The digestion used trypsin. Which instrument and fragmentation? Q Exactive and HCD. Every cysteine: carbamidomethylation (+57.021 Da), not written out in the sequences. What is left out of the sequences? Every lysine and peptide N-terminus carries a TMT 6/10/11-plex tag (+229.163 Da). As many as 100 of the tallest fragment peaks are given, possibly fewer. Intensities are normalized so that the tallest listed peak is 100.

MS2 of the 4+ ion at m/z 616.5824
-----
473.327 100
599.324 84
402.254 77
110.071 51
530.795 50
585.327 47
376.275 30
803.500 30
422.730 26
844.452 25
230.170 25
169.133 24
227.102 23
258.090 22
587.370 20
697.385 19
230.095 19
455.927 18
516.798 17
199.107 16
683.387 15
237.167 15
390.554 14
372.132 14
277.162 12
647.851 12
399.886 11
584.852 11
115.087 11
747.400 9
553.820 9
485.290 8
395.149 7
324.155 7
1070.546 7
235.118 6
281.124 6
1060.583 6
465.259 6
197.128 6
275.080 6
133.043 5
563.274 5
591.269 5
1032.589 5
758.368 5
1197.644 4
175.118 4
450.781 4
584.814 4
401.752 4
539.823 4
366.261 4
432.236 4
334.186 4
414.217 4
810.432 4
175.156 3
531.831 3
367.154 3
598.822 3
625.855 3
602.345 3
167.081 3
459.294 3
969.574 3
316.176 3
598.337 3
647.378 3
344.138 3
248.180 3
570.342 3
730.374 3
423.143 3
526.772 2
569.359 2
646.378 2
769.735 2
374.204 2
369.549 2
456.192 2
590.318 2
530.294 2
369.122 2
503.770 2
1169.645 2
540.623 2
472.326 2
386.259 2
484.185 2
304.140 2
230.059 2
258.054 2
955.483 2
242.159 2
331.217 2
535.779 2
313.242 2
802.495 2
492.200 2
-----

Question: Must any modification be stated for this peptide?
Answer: None to report.

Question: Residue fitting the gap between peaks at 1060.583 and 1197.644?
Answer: The residue mass of histidine (H) is 137.059, which matches the gap of 137.061.

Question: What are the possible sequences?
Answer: TKDPCHPVPEPCNPK (firm, 99%)

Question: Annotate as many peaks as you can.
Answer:
y1 376.28
y2 473.33
y2^2 237.17
y3 587.37
y4 747.40
y4^2 374.20
y5 844.45
y5^2 422.73
y7 1070.55
y7^2 535.78
b1 331.22
b3 803.50
b3^2 402.25
b4^2 450.78
b5 1060.58
b5^2 530.80
b6 1197.64
b6^2 599.32
b6^3 399.89
b7^2 647.85
b7^3 432.24
b8^2 697.39
b8^3 465.26
b10^2 810.43
b10^3 540.62
y3-H2O 569.36
y3-NH3 570.34
y4-NH3 730.37
y5-NH3^2 414.22
y6-H2O 955.48
y7-H2O^2 526.77
b6-H2O^2 590.32
a5 1032.59
a6 1169.65
internal-PV-CO 169.13
internal-PV 197.13
internal-PE-CO 199.11
internal-PE 227.10
internal-PC-CO 230.10
internal-HP 235.12
internal-PC 258.09
internal-CN 275.08
internal-PEP 324.16
internal-HPV 334.19
internal-PCN 372.13
internal-PCH 395.15
internal-PEPC 484.19
internal-PCHP 492.20
internal-PCHPV 591.27
H immonium 110.07
C(cam) immonium 133.04
tag ion 230.17

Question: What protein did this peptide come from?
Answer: Cornifin-A (Sprr1a, Q62266), residues 37 to 51.

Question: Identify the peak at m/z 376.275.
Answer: m/z 376.275 is identified as y1, representing the last residue (K), charge 1+.

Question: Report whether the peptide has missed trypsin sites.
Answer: It contains 1, located after K2.

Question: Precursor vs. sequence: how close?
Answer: Calc. m/z 616.5827, error -0.6 ppm.